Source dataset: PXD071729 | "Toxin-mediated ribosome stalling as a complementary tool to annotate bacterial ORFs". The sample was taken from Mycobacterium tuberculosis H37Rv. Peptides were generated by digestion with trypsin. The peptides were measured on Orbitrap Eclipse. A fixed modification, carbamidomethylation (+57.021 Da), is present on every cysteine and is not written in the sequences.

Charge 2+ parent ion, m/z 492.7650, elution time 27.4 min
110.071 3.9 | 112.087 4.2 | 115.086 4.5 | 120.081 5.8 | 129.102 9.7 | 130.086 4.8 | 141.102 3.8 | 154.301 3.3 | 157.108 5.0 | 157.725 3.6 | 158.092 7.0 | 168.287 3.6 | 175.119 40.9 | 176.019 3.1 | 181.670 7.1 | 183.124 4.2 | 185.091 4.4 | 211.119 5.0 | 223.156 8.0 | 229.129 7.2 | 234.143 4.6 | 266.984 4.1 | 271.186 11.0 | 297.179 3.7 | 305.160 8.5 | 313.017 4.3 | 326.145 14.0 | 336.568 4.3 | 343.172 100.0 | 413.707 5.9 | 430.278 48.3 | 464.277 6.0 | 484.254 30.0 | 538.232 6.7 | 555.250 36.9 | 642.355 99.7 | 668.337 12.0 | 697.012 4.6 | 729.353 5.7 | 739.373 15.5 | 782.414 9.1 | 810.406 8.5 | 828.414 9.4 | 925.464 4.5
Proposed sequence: RADPDLAAR - near certain
Modified residues: none
Elemental formula: C40H69N15O14
Calculated mass: 983.5148 Da
Error: +0.6 ppm
Intensity explained: 76%
Bonds covered: 6 of 8
Protein match: Putative cytochrome P450 135B1 (cyp135B1, P9WPM9)
Residues the ladder does not order: A2-D3, P4-D5
Explained peaks: 112.087 [immonium R-NH3]; 157.108 [y1-H2O+]; 158.092 [y1-NH3+]; 175.119 [y1+]; 211.119 [b2-NH3+]; 229.129 [y2-NH3+]; 326.145 [b3-NH3+]; 343.172 [b3+]; 430.278 [y4+]; 484.254 [precursor-NH3++]; 555.250 [b5+]; 642.355 [y6+]; 668.337 [b6+]; 739.373 [b7+]; 782.414 [a8+]; 810.406 [b8+]; 828.414 [y8+]